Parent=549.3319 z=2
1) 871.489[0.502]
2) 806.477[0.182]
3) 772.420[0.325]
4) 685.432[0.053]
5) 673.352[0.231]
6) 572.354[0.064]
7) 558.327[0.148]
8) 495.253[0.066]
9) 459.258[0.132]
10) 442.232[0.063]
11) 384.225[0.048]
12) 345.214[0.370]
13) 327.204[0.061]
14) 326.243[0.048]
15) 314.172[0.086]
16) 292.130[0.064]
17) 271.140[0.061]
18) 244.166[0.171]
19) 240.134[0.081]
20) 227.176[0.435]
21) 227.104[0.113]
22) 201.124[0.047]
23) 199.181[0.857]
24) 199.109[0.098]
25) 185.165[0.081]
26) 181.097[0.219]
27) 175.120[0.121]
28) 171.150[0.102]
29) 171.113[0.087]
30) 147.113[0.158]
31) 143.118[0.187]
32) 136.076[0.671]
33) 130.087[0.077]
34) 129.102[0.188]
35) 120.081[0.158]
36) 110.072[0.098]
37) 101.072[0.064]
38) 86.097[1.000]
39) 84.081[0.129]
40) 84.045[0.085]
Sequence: IIVVDVNPTK - 0.99
Modifications: none
Elemental formula: C50H88N12O15
Calculated mass: 1096.6492 Da
Share of listed intensity explained: 67%
Bonds covered: 7 of 9
Protein: S-(hydroxymethyl)glutathione dehydrogenase (BJF96_g2652, A0A2J8FS23)
Position in protein: 222-231
Taxon: Verticillium dahliae
Peak annotations:
1) 871.489[0.502] "y8"
2) 806.477[0.182] "?"
3) 772.420[0.325] "y7"
4) 685.432[0.053] "?"
5) 673.352[0.231] "y6"
6) 572.354[0.064] "?"
7) 558.327[0.148] "y5"
8) 495.253[0.066] "?"
9) 459.258[0.132] "y4"
10) 442.232[0.063] "y4-NH3"
11) 384.225[0.048] "?"
12) 345.214[0.370] "y3"
13) 327.204[0.061] "y3-H2O"
14) 326.243[0.048] "b3"
15) 314.172[0.086] "VVD internal"
16) 292.130[0.064] "?"
17) 271.140[0.061] "?"
18) 244.166[0.171] "?"
19) 240.134[0.081] "?"
20) 227.176[0.435] "b2"
21) 227.104[0.113] "?"
22) 201.124[0.047] "?"
23) 199.181[0.857] "a2"
24) 199.109[0.098] "PT internal"
25) 185.165[0.081] "?"
26) 181.097[0.219] "PT-H2O internal"
27) 175.120[0.121] "?"
28) 171.150[0.102] "?"
29) 171.113[0.087] "PT-CO internal"
30) 147.113[0.158] "y1"
31) 143.118[0.187] "?"
32) 136.076[0.671] "?"
33) 130.087[0.077] "y1-NH3"
34) 129.102[0.188] "y1-H2O"
35) 120.081[0.158] "?"
36) 110.072[0.098] "?"
37) 101.072[0.064] "?"
38) 86.097[1.000] "imm. L/I"
39) 84.081[0.129] "imm. K-NH3"
40) 84.045[0.085] "?"

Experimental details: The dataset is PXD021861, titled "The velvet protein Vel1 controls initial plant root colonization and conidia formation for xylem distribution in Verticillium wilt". Organism: Verticillium dahliae JR2. Sample details: strain: JR2; material: mycelium; medium: potato dextrose medium; time: 72 h growth; extract: GFP-Trap affinity pull-down. The protease here was trypsin. For these measurements the instrument was Q Exactive HF. Processing: isotope clusters collapsed and converted to charge 1; other peaks left as measured.